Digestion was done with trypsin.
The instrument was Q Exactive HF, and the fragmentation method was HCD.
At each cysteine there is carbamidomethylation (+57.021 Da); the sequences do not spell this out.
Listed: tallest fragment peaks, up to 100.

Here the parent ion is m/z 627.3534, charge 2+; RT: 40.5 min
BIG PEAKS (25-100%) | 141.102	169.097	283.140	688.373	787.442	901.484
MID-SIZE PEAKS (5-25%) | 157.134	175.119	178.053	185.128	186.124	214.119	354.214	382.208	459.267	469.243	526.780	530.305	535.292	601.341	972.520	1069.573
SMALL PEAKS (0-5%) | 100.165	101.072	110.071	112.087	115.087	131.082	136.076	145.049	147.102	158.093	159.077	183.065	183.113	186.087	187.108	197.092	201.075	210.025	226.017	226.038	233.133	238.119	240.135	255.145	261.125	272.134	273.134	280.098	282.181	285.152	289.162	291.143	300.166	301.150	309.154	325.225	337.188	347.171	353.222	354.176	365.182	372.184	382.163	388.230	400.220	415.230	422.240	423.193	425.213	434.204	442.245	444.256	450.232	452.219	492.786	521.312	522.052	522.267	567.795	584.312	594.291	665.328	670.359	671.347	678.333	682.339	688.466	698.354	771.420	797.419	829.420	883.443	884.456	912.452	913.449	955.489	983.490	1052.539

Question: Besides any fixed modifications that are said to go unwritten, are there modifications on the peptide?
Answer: None.

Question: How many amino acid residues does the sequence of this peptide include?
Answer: Its length is 13 residues.

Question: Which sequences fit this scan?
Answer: LAPANVSAAAVNR (confidence 0.99)

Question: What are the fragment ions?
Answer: 112.087 -> immonium R-NH3, 131.082 -> int(SA-CO), 141.102 -> int(AP-CO), 157.134 -> a2, 158.093 -> y1-NH3, 159.077 -> int(SA), 169.097 -> int(AP), 175.119 -> y1, 185.128 -> b2, 186.087 -> int(AN), 186.124 -> int(NV-CO), 187.108 -> int(VS), 214.119 -> int(NV), 240.135 -> int(APA), 272.134 -> y2-NH3, 282.181 -> b3, 283.140 -> int(PAN), 289.162 -> y2, 301.150 -> int(NVS), 325.225 -> a4, 353.222 -> b4, 354.176 -> int(APAN), 372.184 -> int(ANVS), 382.208 -> int(PANV), 388.230 -> y3, 442.245 -> y4-NH3, 450.232 -> b5-NH3, 459.267 -> y4, 469.243 -> int(PANVS), 526.780 -> y11-NH3++, 530.305 -> y5, 535.292 -> y11++, 584.312 -> y6-NH3, 601.341 -> y6, 670.359 -> y7-H2O, 671.347 -> y7-NH3, 688.373 -> y7, 787.442 -> y8, 884.456 -> y9-NH3, 901.484 -> y9, 955.489 -> y10-NH3, 972.520 -> y10, 1052.539 -> y11-NH3, 1069.573 -> y11

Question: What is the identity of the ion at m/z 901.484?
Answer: The peak at m/z 901.484 is assigned to y9, which represents the last 9 residues (NVSAAAVNR), charge 1+.